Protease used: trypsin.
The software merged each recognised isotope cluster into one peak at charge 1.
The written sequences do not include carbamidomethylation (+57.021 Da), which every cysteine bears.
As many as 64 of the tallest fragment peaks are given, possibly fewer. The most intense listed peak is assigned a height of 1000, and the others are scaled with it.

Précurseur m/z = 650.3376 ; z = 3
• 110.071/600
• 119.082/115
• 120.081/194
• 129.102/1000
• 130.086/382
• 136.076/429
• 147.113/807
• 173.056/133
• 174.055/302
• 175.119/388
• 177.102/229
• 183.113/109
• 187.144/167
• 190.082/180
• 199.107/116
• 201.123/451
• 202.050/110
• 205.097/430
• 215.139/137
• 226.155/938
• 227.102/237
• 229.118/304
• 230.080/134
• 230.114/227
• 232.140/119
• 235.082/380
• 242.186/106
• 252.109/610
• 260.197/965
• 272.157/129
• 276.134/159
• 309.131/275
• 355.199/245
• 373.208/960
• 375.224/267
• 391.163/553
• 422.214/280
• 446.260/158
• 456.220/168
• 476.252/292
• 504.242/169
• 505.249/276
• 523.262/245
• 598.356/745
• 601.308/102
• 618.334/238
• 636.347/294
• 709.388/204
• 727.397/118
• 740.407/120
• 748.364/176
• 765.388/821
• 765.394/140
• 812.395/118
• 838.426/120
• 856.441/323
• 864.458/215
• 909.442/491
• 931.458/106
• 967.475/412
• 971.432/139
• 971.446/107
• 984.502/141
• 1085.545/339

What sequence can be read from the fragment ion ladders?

The precursor ion (m/z 650.3376, charge 3+) has a neutral mass of 1947.991 Da.

y fragments, read from the C-terminus, starting with one water and one proton (19.018):
y1 147.113: +128.095 = K
y3 373.208: +226.095 = a gap that could be E + P
y5 598.356: +225.148 = a gap that could be K + P
y6 727.397: +129.041 = E
y7 856.441: +129.044 = E
y8 984.502: +128.061 = Q
y9 1085.545: +101.043 = T
Gap between the last y ion and the whole peptide (MH+): 863.45 = residues left unassigned

Series: b; read from: N-terminus; start: a proton (1.007):
b2 252.109: +251.102 = a gap that could be H + N
b3 309.131: +57.022 = G
b4 422.214: +113.083 = L/I
b5 523.262: +101.048 = T
b6 636.347: +113.085 = L/I
b7 765.388: +129.041 = E
b8 864.458: +99.070 = V

What the steps support is <251.102>GLTLEVTQEE<225.148><226.095>K; they leave the rest open. Each L may be isoleucine.

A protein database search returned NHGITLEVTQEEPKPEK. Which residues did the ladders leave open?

Gap 251.102 -> NH (251.102)
Gap 225.148 -> PK (225.148)
Gap 226.095 -> PE (226.095)
Its calculated mass is 1947.990 Da, and the precursor gives 1947.991.

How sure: almost certain
Labelled peaks: 110.071 (immonium H), 129.102 (y1-H2O), 130.086 (y1-NH3), 147.113 (y1), 183.113 (int(VT-H2O)), 187.144 (int(IT-CO)), 199.107 (int(EP-CO)), 201.123 (int(VT)), 215.139 (int(IT)), 226.155 (int(PK)), 227.102 (int(EP)), 229.118 (int(EV)), 230.114 (int(TQ)), 235.082 (b2-NH3), 252.109 (b2), 309.131 (b3), 355.199 (y3-H2O), 373.208 (y3), 422.214 (b4), 505.249 (b5-H2O), 523.262 (b5), 598.356 (y5), 618.334 (b6-H2O), 636.347 (b6), 709.388 (y6-H2O), 727.397 (y6), 748.364 (b7-NH3), 765.388 (b7), 838.426 (y7-H2O), 856.441 (y7), 864.458 (b8), 967.475 (y8-NH3), 984.502 (y8), 1085.545 (y9)